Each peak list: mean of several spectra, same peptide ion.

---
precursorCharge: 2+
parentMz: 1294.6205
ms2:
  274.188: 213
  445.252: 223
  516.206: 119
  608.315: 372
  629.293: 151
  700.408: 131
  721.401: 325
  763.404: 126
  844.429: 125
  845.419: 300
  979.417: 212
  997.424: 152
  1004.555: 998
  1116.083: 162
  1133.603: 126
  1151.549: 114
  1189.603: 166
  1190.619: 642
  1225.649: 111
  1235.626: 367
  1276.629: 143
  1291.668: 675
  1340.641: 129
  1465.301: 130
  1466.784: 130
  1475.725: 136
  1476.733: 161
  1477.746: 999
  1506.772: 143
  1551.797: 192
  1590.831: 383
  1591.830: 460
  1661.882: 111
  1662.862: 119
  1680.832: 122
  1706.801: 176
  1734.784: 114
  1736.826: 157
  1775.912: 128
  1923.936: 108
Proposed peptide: EYASTIM[Oxidation]N[Deamidated]AIWTGEPSVIYGNVR
Est. probability: 99%
Mods: oxidation on M7 and deamidation on N8; Theoretical neutral mass: 2587.2265 Da; Order not fixed by the main ion series: E1-I6, M7-N8, P15-V17, G20-N21, V22-R23
Assigned peaks:
274.188: y2+
445.252: y4+
608.315: y5+
721.401: y6+
1004.555: y9+
1133.603: y10+
1190.619: y11+
1291.668: y12+
1477.746: y13+
1590.831: y14+
1661.882: y15+
1923.936: y17+
1591.830: y14+ iso1
1662.862: y15+ iso1

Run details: The sample was prepared from Escherichia coli. Fragmentation by HCD.